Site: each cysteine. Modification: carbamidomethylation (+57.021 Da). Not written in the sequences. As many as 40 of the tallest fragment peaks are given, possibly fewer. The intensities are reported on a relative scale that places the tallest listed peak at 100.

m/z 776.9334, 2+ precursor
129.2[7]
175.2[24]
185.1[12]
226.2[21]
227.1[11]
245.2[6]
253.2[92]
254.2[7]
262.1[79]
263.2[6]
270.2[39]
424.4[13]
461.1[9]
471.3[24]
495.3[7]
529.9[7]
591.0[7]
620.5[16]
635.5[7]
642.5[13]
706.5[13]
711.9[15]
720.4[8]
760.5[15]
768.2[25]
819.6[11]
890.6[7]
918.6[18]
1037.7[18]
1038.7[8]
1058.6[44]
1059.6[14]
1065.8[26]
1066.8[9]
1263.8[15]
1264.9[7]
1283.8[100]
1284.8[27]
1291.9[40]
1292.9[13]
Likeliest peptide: IRPQPAAIAFPESR
Match confidence: 0.99
Formula: C70H113N21O19 | Source protein: FAD-binding PCMH-type domain-containing protein (FOXG_03535, A0A0J9ULH8) | Residues: 58-71 | Species: Fusarium oxysporum | Measured neutral mass: 1551.852 Da
Fragment ions:
m/z 175.2: y1
m/z 245.2: y2-NH3
m/z 253.2: b2-NH3
m/z 262.1: y2
m/z 270.2: b2
m/z 424.4: b8++
m/z 471.3: y4-NH3
m/z 495.3: b4
m/z 529.9: y10++
m/z 642.5: y12++
m/z 706.5: y6
m/z 720.4: y13++
m/z 768.2: parent-H2O++
m/z 819.6: y7
m/z 890.6: y8
m/z 918.6: b9
m/z 1037.7: a10
m/z 1058.6: y10
m/z 1059.6: y10 isotope
m/z 1065.8: b10
m/z 1066.8: b10 isotope
m/z 1263.8: a12
m/z 1283.8: y12
m/z 1284.8: y12 isotope
m/z 1291.9: b12
m/z 1292.9: b12 isotope

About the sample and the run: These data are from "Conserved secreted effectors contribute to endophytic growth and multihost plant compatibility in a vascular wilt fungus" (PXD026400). Sample source (organism): Fusarium oxysporum f. sp. lycopersici 4287. The digest was prepared with trypsin. The mass spectrometer was LTQ Orbitrap Elite. Low-resolution MS/MS; allow 0.5 m/z on fragment masses.